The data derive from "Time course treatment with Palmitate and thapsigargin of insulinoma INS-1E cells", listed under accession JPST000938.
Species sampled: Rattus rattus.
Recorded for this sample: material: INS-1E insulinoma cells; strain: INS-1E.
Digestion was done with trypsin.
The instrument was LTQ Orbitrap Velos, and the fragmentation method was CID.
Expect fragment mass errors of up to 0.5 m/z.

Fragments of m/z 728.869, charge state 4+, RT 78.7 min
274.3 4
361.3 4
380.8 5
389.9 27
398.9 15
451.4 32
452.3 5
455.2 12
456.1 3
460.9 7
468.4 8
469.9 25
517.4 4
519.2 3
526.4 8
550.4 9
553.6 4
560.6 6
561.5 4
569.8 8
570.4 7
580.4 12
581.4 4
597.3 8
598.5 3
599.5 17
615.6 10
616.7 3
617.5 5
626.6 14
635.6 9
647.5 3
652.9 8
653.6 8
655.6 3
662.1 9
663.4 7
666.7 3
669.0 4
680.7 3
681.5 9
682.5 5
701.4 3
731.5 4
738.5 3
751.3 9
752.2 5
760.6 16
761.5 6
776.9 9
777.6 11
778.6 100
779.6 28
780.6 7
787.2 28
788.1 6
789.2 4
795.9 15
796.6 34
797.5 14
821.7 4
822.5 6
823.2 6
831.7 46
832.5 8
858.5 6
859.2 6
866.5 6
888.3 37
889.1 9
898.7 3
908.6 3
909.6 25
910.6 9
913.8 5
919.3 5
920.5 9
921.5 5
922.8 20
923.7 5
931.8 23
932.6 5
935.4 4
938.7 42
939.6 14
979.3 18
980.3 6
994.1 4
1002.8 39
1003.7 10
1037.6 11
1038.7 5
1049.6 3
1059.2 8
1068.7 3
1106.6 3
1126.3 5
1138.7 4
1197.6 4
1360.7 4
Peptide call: (itraq8)-YEQAIQC(cam)YTEAISLC(cam)PTEK(itraq8) 0.99
Modified residues: an iTRAQ 8-plex tag on the N-terminus, carbamidomethylation on C7, carbamidomethylation on C15 and an iTRAQ 8-plex tag on K19
Chemical formula: C113[13C]14H202N30[15N]2O41S2
Calculated monoisotopic mass: 2911.4557 Da
Matched intensity: 62%
Bond coverage: 17 of 18
Neutral mass: 2911.447 Da
Order taken from the database: Q3-A4
Fragment annotation:
451.4  y1
580.4  y2
681.5  y3
778.6  y4
469.9  y5^2+
1138.7  y7
626.6  y8^2+
662.1  y9^2+
776.9  y11^2+
858.5  y12^2+
1002.8  y14^2+
468.4  b1
597.3  b2
398.9  b4^2+
909.6  b5
1037.6  b6
1197.6  b7
599.5  b7^2+
1360.7  b8
731.5  b9^2+
795.9  b10^2+
831.7  b11^2+
888.3  b12^2+
931.8  b13^2+
760.6  y4-18
920.5  y5-18
787.2  b10-18^2+
922.8  b13-18^2+
979.3  b14-18^2+
938.7  y5 or y13^2+
1059.2  y15^2+ or b15-18^2+
452.3  y1 iso1
581.4  y2 iso1
598.5  b2 iso1
779.6  y4 iso1
910.6  b5 iso1
1038.7  b6 iso1